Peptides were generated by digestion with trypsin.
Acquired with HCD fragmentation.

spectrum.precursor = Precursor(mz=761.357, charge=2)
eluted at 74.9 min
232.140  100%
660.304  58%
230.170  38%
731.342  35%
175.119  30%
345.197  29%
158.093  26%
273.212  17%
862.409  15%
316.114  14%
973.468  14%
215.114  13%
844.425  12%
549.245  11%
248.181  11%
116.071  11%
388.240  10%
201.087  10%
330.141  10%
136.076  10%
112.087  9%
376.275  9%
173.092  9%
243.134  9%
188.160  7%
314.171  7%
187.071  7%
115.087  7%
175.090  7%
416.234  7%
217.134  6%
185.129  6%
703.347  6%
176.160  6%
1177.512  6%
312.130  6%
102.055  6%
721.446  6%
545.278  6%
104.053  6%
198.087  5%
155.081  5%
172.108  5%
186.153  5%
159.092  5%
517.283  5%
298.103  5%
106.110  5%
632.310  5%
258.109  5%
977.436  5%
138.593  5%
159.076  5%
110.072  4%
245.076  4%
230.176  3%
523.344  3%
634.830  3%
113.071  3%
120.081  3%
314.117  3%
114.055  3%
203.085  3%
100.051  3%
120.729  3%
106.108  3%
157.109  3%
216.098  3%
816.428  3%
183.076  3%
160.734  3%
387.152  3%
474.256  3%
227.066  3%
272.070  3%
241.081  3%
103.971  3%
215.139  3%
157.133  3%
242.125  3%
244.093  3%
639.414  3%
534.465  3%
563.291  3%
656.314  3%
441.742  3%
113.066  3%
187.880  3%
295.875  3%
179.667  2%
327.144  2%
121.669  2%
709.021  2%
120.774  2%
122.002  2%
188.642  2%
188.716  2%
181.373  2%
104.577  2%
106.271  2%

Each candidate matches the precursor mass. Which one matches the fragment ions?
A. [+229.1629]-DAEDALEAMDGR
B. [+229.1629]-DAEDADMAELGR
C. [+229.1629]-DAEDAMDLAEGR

Answer: A ([+229.1629]-DAEDALEAMDGR). How many b and y ions does each candidate match? 13 for A, 10 for B and 10 for C.

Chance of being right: 99%
Ions assigned: immonium E at 102.055, immonium M at 104.053, immonium R-NH3 at 112.087, y1-H2O at 157.109, int. AL-CO at 157.133, y1-NH3 at 158.093, int. DA-CO at 159.076, int. AE-CO at 173.092, int. AM-CO at 175.090, y1 at 175.119, int. AE-H2O at 183.076, int. AL at 185.129, int. DA at 187.071, int. AE at 201.087, int. AM at 203.085, y2-NH3 at 215.114, int. LE-CO at 215.139, int. ED-H2O at 227.066, cleaved tag at 230.170, y2 at 232.140, int. LE at 243.134, int. ED at 245.076, int. AED-H2O at 298.103, int. ALE at 314.171, int. AED at 316.114, y3-NH3 at 330.141, b1 at 345.197, int. AEDA at 387.152, a2 at 388.240, b2 at 416.234, a3 at 517.283, b3 at 545.278, y5 at 549.245, a4 at 632.310, b4 at 660.304, a5 at 703.347, b5 at 731.342, a6 at 816.428, b6 at 844.425, y8 at 862.409, b7 at 973.468, y9 at 977.436, y11 at 1177.512